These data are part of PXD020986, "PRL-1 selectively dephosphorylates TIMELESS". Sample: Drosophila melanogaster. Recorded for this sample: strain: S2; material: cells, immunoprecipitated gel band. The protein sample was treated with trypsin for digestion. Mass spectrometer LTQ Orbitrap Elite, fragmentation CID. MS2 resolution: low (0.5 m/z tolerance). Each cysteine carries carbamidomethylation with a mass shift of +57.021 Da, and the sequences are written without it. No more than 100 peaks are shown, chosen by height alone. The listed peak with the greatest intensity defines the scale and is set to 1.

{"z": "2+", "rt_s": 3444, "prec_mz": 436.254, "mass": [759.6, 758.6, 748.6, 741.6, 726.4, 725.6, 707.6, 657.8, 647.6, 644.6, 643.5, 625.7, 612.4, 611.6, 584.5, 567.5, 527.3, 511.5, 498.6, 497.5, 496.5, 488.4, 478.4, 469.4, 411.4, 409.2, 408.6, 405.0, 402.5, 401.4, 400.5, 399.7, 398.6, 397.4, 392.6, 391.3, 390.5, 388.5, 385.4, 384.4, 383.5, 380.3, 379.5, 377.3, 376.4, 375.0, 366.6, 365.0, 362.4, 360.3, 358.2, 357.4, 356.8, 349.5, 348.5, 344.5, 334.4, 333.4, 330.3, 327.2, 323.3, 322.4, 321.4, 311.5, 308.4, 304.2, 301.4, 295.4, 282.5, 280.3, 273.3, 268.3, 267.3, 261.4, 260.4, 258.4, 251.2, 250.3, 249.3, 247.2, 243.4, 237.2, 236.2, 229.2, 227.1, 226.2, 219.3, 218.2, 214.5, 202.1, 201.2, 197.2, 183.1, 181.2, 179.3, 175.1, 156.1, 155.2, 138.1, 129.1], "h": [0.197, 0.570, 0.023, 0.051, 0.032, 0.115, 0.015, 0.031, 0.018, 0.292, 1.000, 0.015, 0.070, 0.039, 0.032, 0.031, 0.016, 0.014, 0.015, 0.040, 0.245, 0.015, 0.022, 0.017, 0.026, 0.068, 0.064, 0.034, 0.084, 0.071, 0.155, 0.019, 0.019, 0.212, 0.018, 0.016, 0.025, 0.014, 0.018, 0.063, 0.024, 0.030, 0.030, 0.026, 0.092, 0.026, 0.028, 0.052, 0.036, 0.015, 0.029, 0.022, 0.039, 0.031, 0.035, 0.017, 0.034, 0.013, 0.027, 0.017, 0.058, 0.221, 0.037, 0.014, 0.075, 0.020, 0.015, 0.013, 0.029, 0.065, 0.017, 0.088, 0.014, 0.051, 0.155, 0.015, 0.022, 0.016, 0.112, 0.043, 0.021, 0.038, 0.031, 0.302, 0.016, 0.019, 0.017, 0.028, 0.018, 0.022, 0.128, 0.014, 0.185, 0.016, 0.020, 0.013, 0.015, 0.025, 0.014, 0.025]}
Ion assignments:
201.2 a2
229.2 b2
243.4 y2-17
260.4 y2
322.4 y5(2+)
376.4 b3
377.3 b3 isotope
397.4 y3
398.6 y3 isotope
496.5 y4
497.5 y4 isotope
612.4 b5
643.5 y5
644.6 y5 isotope
725.6 b6
726.4 b6 isotope
758.6 y6
759.6 y6 isotope
Shortlist:
1) IDFVHLK (confidence 0.99)
Backbone bonds with an ion: 6 of 6; From protein: Period circadian protein (per, P07663); Precursor neutral mass: 870.493 Da; Peptide ends: one end was not made by the enzyme; Residues whose order the peaks leave open: none